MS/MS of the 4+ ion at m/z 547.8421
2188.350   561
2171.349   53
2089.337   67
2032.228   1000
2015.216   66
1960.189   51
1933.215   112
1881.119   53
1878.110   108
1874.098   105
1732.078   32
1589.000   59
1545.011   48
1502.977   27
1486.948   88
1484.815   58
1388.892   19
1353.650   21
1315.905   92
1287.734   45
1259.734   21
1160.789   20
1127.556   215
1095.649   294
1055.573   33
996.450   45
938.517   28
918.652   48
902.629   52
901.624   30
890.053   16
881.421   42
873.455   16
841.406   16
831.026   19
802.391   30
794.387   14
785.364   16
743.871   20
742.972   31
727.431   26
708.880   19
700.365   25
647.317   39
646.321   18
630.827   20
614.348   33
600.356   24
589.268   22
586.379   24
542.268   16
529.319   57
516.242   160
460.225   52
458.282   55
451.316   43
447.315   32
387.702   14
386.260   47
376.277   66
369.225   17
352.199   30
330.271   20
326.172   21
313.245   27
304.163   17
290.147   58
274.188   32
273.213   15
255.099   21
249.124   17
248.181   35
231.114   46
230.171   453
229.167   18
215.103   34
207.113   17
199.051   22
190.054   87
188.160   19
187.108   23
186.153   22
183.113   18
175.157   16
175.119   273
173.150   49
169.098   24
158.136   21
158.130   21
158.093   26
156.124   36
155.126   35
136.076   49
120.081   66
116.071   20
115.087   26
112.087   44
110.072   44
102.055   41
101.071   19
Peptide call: [TMT6plex]-K[Succinyl]AASGEGK[TMT6plex]PK[TMT6plex]AK[TMT6plex]
Certainty: 40%
Not ruled out: anything else - 60%
Identified fragments: 102.055 imm(E), 230.171 intact tag, 376.277 y1, 447.315 y2, 451.316 y4^2, 458.282 b1, 529.319 b2, 600.356 b3, 742.972 y8-NH3^2, 873.455 b6, 901.624 y4, 1259.734 a8, 1287.734 b8, 1315.905 y6, 1589.000 y9, 2188.350 prec

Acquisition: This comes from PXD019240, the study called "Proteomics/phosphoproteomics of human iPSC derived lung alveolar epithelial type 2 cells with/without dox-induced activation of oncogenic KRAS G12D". The biological material was derived from Homo sapiens. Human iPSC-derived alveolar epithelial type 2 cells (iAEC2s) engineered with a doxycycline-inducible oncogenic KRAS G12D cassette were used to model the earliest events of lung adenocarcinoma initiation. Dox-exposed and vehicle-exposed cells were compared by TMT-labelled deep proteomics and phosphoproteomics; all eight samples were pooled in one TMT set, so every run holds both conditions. The sample: strain: iPSC line with NKX2-1 GFP and SFTPC tdTomato reporters; material: iPSC-derived alveolar epithelial type 2 cells; genotype: doxycycline-inducible KRAS G12D in AAVS1; extract: whole proteome; tmt mix: doxycycline vs vehicle. The sample was digested using trypsin. Instrument: Q Exactive HF-X. These are deconvoluted peaks, so an ion of higher charge, the precursor included, can appear at its 1+ m/z.